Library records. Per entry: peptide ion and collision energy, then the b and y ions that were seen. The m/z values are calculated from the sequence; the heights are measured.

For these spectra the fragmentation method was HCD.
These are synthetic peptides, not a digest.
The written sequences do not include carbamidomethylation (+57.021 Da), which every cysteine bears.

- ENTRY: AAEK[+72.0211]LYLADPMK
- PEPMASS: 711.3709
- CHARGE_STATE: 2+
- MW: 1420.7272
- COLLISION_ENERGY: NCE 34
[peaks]
143.081  17 "b2"
147.113  14 "y1"
272.124  7 "b3"
278.153  10 "y2"
375.206  100 "y3"
472.240  18 "b4"
490.233  18 "y4"
561.270  21 "y5"
585.324  6 "b5"
674.354  31 "y6"
748.388  4 "b6"
837.417  64 "y7"
950.502  52 "y8"
1047.536  5 "b9"
1150.618  16 "y9"
1279.660  8 "y10"
$$$$

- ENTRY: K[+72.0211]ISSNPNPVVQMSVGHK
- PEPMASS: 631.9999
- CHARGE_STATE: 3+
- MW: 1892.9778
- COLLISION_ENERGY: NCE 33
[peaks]
147.113  52 "y1"
201.123  48 "b3++"
284.172  96 "y2"
314.207  57 "b2"
341.193  21 "y3"
401.239  18 "b3"
407.209  15 "b7++"
440.262  12 "y4"
455.735  11 "b8++"
527.294  27 "y5"
541.295  44 "y10++"
602.314  52 "b5"
658.334  26 "y6"
786.393  42 "y7"
813.410  57 "b7"
847.438  13 "y16++"
885.461  100 "y8"
984.530  22 "y9"
1081.582  100 "y10"
1292.678  10 "y12"
$$$$

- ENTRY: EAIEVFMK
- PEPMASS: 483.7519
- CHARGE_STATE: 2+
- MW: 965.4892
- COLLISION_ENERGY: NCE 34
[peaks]
147.113  61 "y1"
201.087  19 "b2"
278.153  75 "y2"
314.171  4 "b3"
425.222  70 "y3"
524.290  53 "y4"
653.333  100 "y5"
766.417  23 "y6"
$$$$

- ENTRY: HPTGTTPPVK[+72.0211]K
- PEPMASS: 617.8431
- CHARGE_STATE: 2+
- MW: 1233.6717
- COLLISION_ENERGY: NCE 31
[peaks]
147.113  55 "y1"
235.119  100 "b2"
346.672  3 "b7++"
347.229  20 "y2"
395.198  4 "b8++"
446.297  1 "y3"
543.350  6 "y4"
549.314  15 "y10++"
595.283  15 "b6"
640.403  36 "y5"
741.451  4 "y6"
789.389  3 "b8"
842.498  3 "y7"
888.457  8 "b9"
899.520  10 "y8"
1000.567  23 "y9"
1088.573  4 "b10"
1097.620  13 "y10"
$$$$

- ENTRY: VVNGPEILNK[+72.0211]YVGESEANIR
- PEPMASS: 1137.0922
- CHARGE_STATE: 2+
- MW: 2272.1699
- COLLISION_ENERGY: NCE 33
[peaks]
175.119  14 "y1"
199.144  7 "b2"
288.203  6 "y2"
313.187  4 "b3"
370.208  4 "b4"
402.246  6 "y3"
473.283  18 "y4"
596.304  5 "b6"
602.326  6 "y5"
669.338  1 "y11++"
689.358  27 "y6"
709.388  3 "b7"
818.400  10 "y7"
822.472  2 "b8"
875.422  81 "y8"
952.492  3 "y16++"
974.490  47 "y9"
1137.553  100 "y10"
1337.670  32 "y11"
1451.713  68 "y12"
1564.797  66 "y13"
1677.881  14 "y14"
1806.923  3 "y15"
1903.976  6 "y16"
1960.997  4 "y17"
$$$$

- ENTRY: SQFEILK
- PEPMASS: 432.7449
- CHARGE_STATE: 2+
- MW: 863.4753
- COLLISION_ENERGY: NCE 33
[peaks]
147.113  77 "y1"
216.098  72 "b2"
260.197  82 "y2"
363.166  5 "b3"
373.281  44 "y3"
492.209  3 "b4"
502.324  22 "y4"
649.392  100 "y5"
$$$$

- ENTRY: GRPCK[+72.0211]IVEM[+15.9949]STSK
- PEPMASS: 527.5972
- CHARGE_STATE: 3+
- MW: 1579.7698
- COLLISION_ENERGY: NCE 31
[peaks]
147.113  100 "y1"
168.100  7 "y3++"
214.130  42 "b2"
234.145  13 "y2"
285.134  12 "y5++"
335.193  25 "y3"
422.225  37 "y4"
569.260  33 "y5"
698.303  95 "y6"
797.371  84 "y7"
910.455  12 "y8"
$$$$

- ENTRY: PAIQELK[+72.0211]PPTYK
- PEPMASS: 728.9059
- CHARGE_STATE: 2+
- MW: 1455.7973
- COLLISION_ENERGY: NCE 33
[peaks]
147.113  31 "y1"
169.097  100 "b2"
282.181  23 "b3"
310.176  7 "y2"
410.240  21 "b4"
508.277  7 "y4"
539.282  8 "b5"
605.329  93 "y5"
805.445  19 "y6"
918.529  10 "y7"
1175.631  12 "y9"
1288.715  5 "y10"
$$$$

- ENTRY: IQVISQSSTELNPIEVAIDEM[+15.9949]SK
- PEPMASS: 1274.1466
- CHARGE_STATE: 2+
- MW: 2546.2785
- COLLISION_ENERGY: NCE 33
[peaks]
147.113  12 "y1"
242.150  100 "b2"
341.218  92 "b3"
381.180  10 "y3"
454.302  10 "b4"
510.223  16 "y4"
625.250  23 "y5"
738.334  27 "y6"
809.371  35 "y7"
843.457  9 "b8"
908.439  15 "y8"
1037.482  21 "y9"
1247.619  45 "y11"
1361.662  29 "y12"
$$$$

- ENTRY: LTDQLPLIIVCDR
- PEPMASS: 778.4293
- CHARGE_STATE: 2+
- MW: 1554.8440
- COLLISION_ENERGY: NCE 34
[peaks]
175.119  14 "y1"
215.139  10 "b2"
290.146  1 "y2"
330.166  3 "b3"
450.177  3 "y3"
458.225  13 "b4"
493.279  1 "y8++"
549.245  6 "y4"
571.309  4 "b5"
662.329  10 "y5"
775.413  6 "y6"
781.445  1 "b7"
888.497  4 "y7"
894.529  2 "b8"
985.550  100 "y8"
1098.634  9 "y9"
1226.693  2 "y10"
1341.719  4 "y11"
1442.767  1 "y12"
$$$$

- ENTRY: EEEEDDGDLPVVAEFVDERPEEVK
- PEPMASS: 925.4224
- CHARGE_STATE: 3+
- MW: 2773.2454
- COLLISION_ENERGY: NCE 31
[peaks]
147.113  44 "y1"
246.181  17 "y2"
259.092  100 "b2"
375.224  6 "y3"
379.214  3 "y6++"
388.135  13 "b3"
443.735  5 "y7++"
501.249  4 "y8++"
504.266  4 "y4"
601.319  15 "y5"
624.317  4 "y10++"
724.357  6 "y12++"
747.232  3 "b6"
757.420  10 "y6"
773.891  8 "y13++"
804.253  2 "b7"
823.425  19 "y14++"
871.952  45 "y15++"
886.463  26 "y7"
919.280  1 "b8"
928.494  13 "y16++"
986.007  2 "y17++"
1001.490  13 "y8"
1014.518  9 "y18++"
1032.364  5 "b9"
1072.031  4 "y19++"
1087.474  2 "b19++"
1100.558  11 "y9"
1129.545  10 "y20++"
1194.066  3 "y21++"
1200.522  1 "b21++"
1228.485  2 "b11"
1247.627  11 "y10"
1376.669  7 "y11"
1398.591  1 "b13"
1447.706  24 "y12"
1546.775  7 "y13"
1742.896  10 "y15"
$$$$

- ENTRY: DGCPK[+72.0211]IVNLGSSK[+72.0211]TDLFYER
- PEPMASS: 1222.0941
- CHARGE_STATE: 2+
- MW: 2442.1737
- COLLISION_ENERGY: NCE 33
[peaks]
175.119  43 "y1"
304.162  19 "y2"
467.225  20 "y3"
614.293  19 "y4"
727.377  69 "y5"
842.404  19 "y6"
943.452  22 "y7"
1143.568  10 "y8"
1230.600  20 "y9"
1317.632  26 "y10"
1374.654  100 "y11"
1487.738  28 "y12"
1601.781  65 "y13"
1700.849  61 "y14"
1813.933  21 "y15"
$$$$

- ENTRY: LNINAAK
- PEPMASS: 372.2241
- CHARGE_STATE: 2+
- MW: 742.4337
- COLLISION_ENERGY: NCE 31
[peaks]
147.113  25 "y1"
202.119  1 "y4++"
218.150  22 "y2"
228.134  61 "b2"
258.661  1 "y5++"
289.187  30 "y3"
315.682  1 "y6++"
403.230  47 "y4"
455.261  1 "b4"
516.314  85 "y5"
526.298  9 "b5"
630.357  100 "y6"
$$$$